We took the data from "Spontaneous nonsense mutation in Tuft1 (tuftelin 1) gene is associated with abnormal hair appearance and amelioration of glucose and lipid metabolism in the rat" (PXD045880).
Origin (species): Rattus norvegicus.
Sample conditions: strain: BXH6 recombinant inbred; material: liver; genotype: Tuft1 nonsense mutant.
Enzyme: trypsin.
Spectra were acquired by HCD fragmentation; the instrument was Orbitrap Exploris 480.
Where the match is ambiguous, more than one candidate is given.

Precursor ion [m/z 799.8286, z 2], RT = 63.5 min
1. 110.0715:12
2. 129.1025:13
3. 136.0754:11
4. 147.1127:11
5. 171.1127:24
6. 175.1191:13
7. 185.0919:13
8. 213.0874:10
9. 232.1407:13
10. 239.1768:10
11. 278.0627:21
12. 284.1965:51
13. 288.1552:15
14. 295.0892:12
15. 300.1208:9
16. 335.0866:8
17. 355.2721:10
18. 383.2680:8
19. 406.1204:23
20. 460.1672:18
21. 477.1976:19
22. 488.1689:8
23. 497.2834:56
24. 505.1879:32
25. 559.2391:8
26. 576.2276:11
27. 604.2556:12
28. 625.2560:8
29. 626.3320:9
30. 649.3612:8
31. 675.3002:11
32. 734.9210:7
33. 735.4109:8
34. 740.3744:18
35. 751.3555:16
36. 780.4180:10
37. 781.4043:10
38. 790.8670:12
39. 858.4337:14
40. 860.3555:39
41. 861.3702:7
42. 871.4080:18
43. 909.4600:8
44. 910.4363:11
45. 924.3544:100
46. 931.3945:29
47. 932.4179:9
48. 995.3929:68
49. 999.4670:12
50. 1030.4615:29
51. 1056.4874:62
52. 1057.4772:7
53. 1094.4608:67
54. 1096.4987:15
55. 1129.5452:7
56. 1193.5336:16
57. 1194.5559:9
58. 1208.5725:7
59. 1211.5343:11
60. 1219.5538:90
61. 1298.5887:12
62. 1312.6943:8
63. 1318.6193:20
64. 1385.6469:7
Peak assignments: 175.12 -> y1, 232.14 -> y2, 924.35 -> y8, 995.39 -> y9, 1094.46 -> y10, 1193.53 -> y11, 278.06 -> b3, 406.12 -> b4, 505.19 -> b5, 604.26 -> b6, 675.30 -> b7, 860.36 -> y8-CH4SO, 931.39 -> y9-CH4SO, 1030.46 -> y10-CH4SO, 477.20 -> a5, 300.12 -> internal-PSD, 335.09 -> internal-GC[Methylthio]Q
Proposed peptide: AGC[Methylthio]QVVAPSDM[Oxidation]MDGR
ID confidence: tentative, 50%
Runners-up: AGC[Methylthio]QVVAPSDMM[Oxidation]DGR [tentative, 50%]
These differ only in where the modification sits.
Source protein: Delta-aminolevulinic acid dehydratase (Alad, P06214)
Residues: 160-174
Neutral mass: 1597.643 Da